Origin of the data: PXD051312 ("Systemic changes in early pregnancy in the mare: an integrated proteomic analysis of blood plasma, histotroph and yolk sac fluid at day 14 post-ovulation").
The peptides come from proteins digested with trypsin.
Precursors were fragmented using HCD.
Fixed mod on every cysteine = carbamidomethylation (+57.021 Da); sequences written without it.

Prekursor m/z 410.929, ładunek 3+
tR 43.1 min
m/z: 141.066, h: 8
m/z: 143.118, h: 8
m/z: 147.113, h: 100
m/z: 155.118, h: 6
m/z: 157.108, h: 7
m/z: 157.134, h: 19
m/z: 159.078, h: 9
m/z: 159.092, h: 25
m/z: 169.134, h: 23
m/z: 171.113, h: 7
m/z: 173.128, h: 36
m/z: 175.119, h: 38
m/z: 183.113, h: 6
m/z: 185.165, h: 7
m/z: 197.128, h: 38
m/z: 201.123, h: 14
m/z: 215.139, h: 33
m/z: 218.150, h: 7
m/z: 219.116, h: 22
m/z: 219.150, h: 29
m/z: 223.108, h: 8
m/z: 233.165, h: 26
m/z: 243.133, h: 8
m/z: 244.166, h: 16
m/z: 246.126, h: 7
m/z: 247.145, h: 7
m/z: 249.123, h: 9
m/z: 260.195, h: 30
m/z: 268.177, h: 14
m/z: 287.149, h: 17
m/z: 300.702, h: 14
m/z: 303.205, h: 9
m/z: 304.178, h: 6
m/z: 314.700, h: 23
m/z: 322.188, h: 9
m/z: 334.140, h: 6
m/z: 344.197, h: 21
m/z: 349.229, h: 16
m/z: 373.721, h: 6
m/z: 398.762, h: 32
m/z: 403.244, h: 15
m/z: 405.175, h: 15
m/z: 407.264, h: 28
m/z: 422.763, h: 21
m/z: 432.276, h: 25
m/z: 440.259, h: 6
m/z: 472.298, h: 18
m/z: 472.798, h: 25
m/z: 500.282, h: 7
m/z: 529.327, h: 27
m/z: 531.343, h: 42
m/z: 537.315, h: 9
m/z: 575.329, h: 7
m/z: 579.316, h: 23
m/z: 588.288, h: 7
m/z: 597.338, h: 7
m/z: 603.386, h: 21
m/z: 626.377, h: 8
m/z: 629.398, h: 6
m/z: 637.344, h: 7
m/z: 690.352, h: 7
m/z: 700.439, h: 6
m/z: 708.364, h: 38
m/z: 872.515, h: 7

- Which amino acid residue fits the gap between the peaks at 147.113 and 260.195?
  Difference 113.082, in line with leucine or isoleucine (L/I) (residue mass 113.084).

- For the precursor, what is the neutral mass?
  Applying (m/z − 1.00728) × 3 yields 1229.765 Da.

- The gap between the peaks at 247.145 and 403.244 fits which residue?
  gap=156.099; residue=arginine (R); residue mass=156.101

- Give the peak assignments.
  147.11: y1 +K; 260.20: y2 +L; 407.26: y3 +F; 603.39: y5 +PV; 700.44: y6 +P; 247.15: b2 +VF; 403.24: b3 +R; 531.34: b4 +K; 314.70: b5 2+ +P; 219.15: a2; 344.20: int(PVF); 529.33: int(FRKP)

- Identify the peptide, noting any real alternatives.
  VFRKPPVFLK (prob. 99%)